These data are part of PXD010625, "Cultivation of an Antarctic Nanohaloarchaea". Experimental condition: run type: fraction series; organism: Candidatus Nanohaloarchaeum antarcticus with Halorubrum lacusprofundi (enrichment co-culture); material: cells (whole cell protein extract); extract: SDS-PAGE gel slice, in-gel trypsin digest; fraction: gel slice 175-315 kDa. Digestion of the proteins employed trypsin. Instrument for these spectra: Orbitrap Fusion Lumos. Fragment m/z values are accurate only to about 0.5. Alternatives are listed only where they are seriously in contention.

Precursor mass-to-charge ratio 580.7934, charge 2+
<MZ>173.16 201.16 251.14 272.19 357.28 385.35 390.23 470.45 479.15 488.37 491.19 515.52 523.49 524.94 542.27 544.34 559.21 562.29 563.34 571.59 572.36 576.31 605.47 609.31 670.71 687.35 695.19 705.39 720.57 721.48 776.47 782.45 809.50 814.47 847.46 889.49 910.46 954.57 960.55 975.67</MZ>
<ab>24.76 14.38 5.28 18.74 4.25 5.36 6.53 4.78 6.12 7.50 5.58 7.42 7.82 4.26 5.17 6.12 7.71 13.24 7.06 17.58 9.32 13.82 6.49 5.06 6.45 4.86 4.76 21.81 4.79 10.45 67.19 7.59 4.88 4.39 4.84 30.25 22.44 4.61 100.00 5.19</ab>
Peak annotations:
y3	390.23
y5	576.31
y6	705.39
y7	776.47
y8	889.49
y9	960.55
b2	201.16
b3	272.19
b4	385.35
y5-NH3	559.21
y6-H2O	687.35
a2	173.16
a4	357.28
prec-H2O^2	571.59
Possible identities: {"TVALAEGENEK": "firm"}
Monoisotopic mass: 1159.5721 Da | Mass error: +0.1 ppm | Bonds covered: 6 of 10 | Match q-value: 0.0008 | Precursor neutral mass: 1159.572 Da